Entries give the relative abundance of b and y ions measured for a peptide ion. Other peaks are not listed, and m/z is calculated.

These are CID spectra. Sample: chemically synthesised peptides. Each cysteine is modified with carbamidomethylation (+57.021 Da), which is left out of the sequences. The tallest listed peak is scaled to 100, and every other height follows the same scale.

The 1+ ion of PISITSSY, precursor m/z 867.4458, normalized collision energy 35
  269.113 : 6% <y2+>
  298.176 : 38% <b3+>
  356.145 : 9% <y3+>
  411.260 : 45% <b4+>
  457.193 : 23% <y4+>
  512.308 : 100% <b5+>
  570.277 : 25% <y5+>
  599.340 : 64% <b6+>
  657.309 : 32% <y6+>
  686.372 : 73% <b7+>
  770.393 : 4% <y7+>

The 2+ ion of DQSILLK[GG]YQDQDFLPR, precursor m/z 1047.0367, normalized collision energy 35
  331.125 : 1% <b3+>
  385.256 : 13% <y3+>
  444.209 : 2% <b4+>
  532.324 : 21% <y4+>
  538.293 : 2% <b8++>
  557.293 : 7% <b5+>
  647.351 : 14% <y5+>
  670.377 : 10% <b6+>
  712.352 : 4% <y10++>
  768.894 : 5% <y11++>
  775.410 : 29% <y6+>
  781.378 : 1% <b12++>
  825.436 : 10% <y12++>
  881.978 : 6% <y13++>
  890.437 : 32% <y7+>
  912.515 : 23% <b7+>
  925.494 : 12% <y14++>
  959.981 : 2% <b15++>
  1018.495 : 37% <y8+>
  1075.578 : 7% <b8+>
  1181.559 : 100% <y9+>
  1203.637 : 8% <b9+>
  1318.664 : 12% <b10+>
  1423.696 : 56% <y10+>
  1446.722 : 6% <b11+>
  1536.781 : 29% <y11+>
  1561.749 : 9% <b12+>
  1649.865 : 20% <y12+>
  1708.818 : 10% <b13+>
  1821.902 : 27% <b14+>
  1849.981 : 1% <y14+>
  1918.954 : 1% <b15+>

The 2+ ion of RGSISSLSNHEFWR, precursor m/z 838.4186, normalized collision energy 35
  301.162 : 5% <b3+>
  351.201 : 2% <b7++>
  361.198 : 8% <y2+>
  414.246 : 6% <b4+>
  451.738 : 1% <b9++>
  488.225 : 3% <y7++>
  501.278 : 7% <b5+>
  508.267 : 82% <y3+>
  520.268 : 17% <b10++>
  544.767 : 3% <y8++>
  584.789 : 100% <b11++>
  588.310 : 9% <b6+>
  631.799 : 3% <y10++>
  637.309 : 15% <y4+>
  658.323 : 68% <b12++>
  688.341 : 1% <y11++>
  701.394 : 17% <b7+>
  731.857 : 4% <y12++>
  751.363 : 30% <b13++>
  760.368 : 21% <y13++>
  774.368 : 39% <y5+>
  788.426 : 20% <b8+>
  888.411 : 11% <y6+>
  902.469 : 47% <b9+>
  975.443 : 27% <y7+>
  1039.528 : 43% <b10+>
  1088.527 : 19% <y8+>
  1168.571 : 85% <b11+>
  1175.559 : 18% <y9+>
  1262.591 : 20% <y10+>
  1315.639 : 22% <b12+>
  1375.675 : 7% <y11+>
  1462.707 : 19% <y12+>
  1501.718 : 37% <b13+>
  1519.729 : 39% <y13+>

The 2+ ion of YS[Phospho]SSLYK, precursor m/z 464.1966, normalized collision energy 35
  147.113 : 14% <y1+>
  310.176 : 40% <y2+>
  331.069 : 43% <b2+>
  418.101 : 2% <b3+>
  423.260 : 10% <y3+>
  505.133 : 2% <b4+>
  510.292 : 18% <y4+>
  597.324 : 100% <y5+>
  618.217 : 4% <b5+>
  764.323 : 53% <y6+>
  781.280 : 3% <b6+>

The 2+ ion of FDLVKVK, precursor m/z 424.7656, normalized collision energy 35
  147.113 : 7% <y1+>
  246.181 : 7% <y2+>
  263.103 : 52% <b2+>
  293.718 : 11% <y5++>
  351.713 : 6% <b6++>
  374.276 : 23% <y3+>
  376.187 : 21% <b3+>
  473.345 : 41% <y4+>
  475.255 : 6% <b4+>
  586.429 : 100% <y5+>
  603.350 : 2% <b5+>
  701.456 : 27% <y6+>
  702.419 : 21% <b6+>

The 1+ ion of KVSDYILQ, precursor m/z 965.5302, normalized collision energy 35
  315.203 : 2% <b3+>
  430.230 : 10% <b4+>
  536.308 : 3% <y4+>
  593.293 : 12% <b5+>
  706.377 : 43% <b6+>
  819.461 : 100% <b7+>
  837.435 : 4% <y7+>

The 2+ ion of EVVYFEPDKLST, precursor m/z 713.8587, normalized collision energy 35
  207.098 : 2% <y2+>
  229.118 : 3% <b2+>
  328.187 : 7% <b3+>
  448.277 : 1% <y4+>
  491.250 : 6% <b4+>
  550.269 : 2% <y9++>
  554.271 : 2% <b9++>
  563.304 : 1% <y5+>
  599.803 : 4% <y10++>
  610.814 : 17% <b10++>
  638.318 : 14% <b5+>
  649.337 : 2% <y11++>
  654.330 : 100% <b11++>
  660.356 : 45% <y6+>
  767.361 : 26% <b6+>
  789.399 : 20% <y7+>
  936.467 : 24% <y8+>
  979.441 : 2% <b8+>
  1099.531 : 20% <y9+>
  1107.536 : 11% <b9+>
  1198.599 : 7% <y10+>
  1220.620 : 54% <b10+>
  1307.652 : 10% <b11+>

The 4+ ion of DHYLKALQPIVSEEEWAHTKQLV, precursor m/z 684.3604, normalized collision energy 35
  231.170 : 2% <y2+>
  242.482 : 1% <y6+++>
  253.093 : 10% <b2+>
  359.229 : 2% <y3+>
  363.219 : 3% <y6++>
  398.737 : 3% <y7++>
  416.156 : 8% <b3+>
  421.232 : 3% <b7++>
  485.261 : 9% <b8++>
  486.240 : 2% <y12+++>
  487.324 : 3% <y4+>
  491.777 : 2% <y8++>
  519.263 : 1% <y13+++>
  529.241 : 7% <b4+>
  533.788 : 5% <b9++>
  541.951 : 1% <b14+++>
  556.298 : 7% <y9++>
  556.958 : 2% <y14+++>
  584.965 : 2% <b15+++>
  588.372 : 6% <y5+>
  589.309 : 44% <y15+++>
  590.330 : 21% <b10++>
  620.820 : 6% <y10++>
  631.995 : 4% <y16+++>
  639.864 : 11% <b11++>
  646.991 : 5% <b16+++>
  657.336 : 6% <b5+>
  669.690 : 5% <y17+++>
  670.670 : 5% <b17+++>
  716.357 : 5% <b18+++>
  725.430 : 9% <y6+>
  728.857 : 19% <y12++>
  736.067 : 8% <y19+++>
  747.901 : 5% <b13++>
  750.039 : 6% <b19+++>
  773.762 : 14% <y20+++>
  778.391 : 40% <y13++>
  792.738 : 5% <b20+++>
  796.468 : 6% <y7+>
  812.422 : 7% <b14++>
  828.116 : 68% <y21+++>
  834.933 : 11% <y14++>
  841.457 : 9% <b7+>
  873.118 : 3% <b22+++>
  873.802 : 3% <y22+++>
  876.944 : 16% <b15++>
  883.460 : 100% <y15++>
  947.489 : 3% <y16++>
  969.515 : 21% <b8+>
  982.547 : 2% <y8+>
  1004.031 : 1% <y17++>
  1005.502 : 4% <b17++>
  1039.549 : 3% <y18++>
  1103.597 : 1% <y19++>
  1124.555 : 2% <b19++>
  1179.652 : 3% <b10+>
  1188.603 : 2% <b20++>